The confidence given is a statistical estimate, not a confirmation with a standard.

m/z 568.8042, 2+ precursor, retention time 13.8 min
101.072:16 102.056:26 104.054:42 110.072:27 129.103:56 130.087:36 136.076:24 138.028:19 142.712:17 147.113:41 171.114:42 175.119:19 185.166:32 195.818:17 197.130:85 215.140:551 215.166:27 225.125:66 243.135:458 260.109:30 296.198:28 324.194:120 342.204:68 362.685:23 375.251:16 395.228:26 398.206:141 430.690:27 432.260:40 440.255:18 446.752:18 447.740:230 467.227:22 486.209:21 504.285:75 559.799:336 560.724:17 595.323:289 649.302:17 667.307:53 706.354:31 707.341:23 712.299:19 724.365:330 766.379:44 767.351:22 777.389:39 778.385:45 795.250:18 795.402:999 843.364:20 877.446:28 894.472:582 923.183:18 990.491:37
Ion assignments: 147.113 = y1 +K, 432.260 = y3 +RE, 595.323 = y4 +Y, 724.365 = y5 +E, 362.685 = y5^2, 795.402 = y6 +A, 398.206 = y6^2, 894.472 = y7 +V, 447.740 = y7^2, 504.285 = y8^2 +L, 243.135 = b2 +EL, 342.204 = b3 +V, 990.491 = b8, 129.103 = y1-H2O, 130.087 = y1-NH3, 706.354 = y5-H2O, 707.341 = y5-NH3, 777.389 = y6-H2O, 877.446 = y7-NH3, 225.125 = b2-H2O, 324.194 = b3-H2O, 395.228 = b4-H2O, 102.056 = a1, 215.140 = a2, 559.799 = parent-H2O^2, 171.114 = int(VA), 136.076 = imm Y
Sequences that fit: {"ELVAEYREK": 0.99}
Modified residues: none | Chemical formula: C50H81N13O17 | Precursor mass error: +5.7 ppm | Intensity explained: 86% | Observed mass: 1135.594 Da | Residues the ladder does not order: R7-E8

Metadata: Species: Desulfofundulus sp. TPOSR. Digest: trypsin. Tandem mass spectra were obtained on Orbitrap Exploris 480 by means of HCD fragmentation.